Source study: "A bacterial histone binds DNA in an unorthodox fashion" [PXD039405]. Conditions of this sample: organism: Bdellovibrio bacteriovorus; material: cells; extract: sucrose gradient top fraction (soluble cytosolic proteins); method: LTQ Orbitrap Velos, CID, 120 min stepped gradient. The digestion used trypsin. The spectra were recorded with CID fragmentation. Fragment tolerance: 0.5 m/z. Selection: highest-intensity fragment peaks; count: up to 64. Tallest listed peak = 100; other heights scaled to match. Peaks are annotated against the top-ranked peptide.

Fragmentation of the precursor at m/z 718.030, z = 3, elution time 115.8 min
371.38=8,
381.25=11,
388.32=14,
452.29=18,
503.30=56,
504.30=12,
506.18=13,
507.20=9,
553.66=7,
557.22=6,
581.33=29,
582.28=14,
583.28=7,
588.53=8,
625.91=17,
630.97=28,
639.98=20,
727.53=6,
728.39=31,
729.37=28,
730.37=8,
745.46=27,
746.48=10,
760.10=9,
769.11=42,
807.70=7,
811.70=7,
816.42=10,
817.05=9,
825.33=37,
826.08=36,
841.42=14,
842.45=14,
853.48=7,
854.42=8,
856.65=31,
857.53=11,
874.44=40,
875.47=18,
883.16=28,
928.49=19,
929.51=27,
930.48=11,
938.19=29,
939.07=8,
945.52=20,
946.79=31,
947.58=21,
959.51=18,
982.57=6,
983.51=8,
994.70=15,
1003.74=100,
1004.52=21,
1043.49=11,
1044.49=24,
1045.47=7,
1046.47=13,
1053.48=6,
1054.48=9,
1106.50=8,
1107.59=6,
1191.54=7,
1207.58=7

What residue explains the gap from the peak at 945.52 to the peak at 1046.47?
The gap comes to 100.95. The residue that fits is threonine (T), residue mass 101.05.

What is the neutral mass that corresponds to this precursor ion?
Take the m/z, subtract 1.00728, multiply what remains by 3, and you get 2151.068 Da.

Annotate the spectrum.
388.32 = y3+ | 503.30 = y4+ | 745.46 = y6+ | 874.44 = y7+ | 945.52 = y8+ | 1046.47 = y9+ | 959.51 = b9+ | 1106.50 = b10+ | 553.66 = b10++ | 1207.58 = b11+ | 639.98 = b12++ | 769.11 = b14++ | 825.33 = b15++ | 883.16 = b16++ | 946.79 = b17++ | 1003.74 = b18++ | 727.53 = y6-H2O+ | 728.39 = y6-NH3+ | 928.49 = y8-NH3+ | 588.53 = y10-H2O++ | 630.97 = b12-H2O++ | 760.10 = b14-H2O++ | 816.42 = b15-H2O++ | 938.19 = b17-H2O++ | 994.70 = b18-H2O++ | 504.30 = y4+ M+1 | 746.48 = y6+ M+1 | 875.47 = y7+ M+1 | 1107.59 = b10+ M+1

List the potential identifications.
KVEADLSSEFTAEELDQLK, high, 99%

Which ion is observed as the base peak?
m/z 1003.74: b18++, the first 18 residues (KVEADLSSEFTAEELDQL), charge 2+.

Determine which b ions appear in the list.
b9, b10, b11, b12, b14, b15, b16, b17 and b18.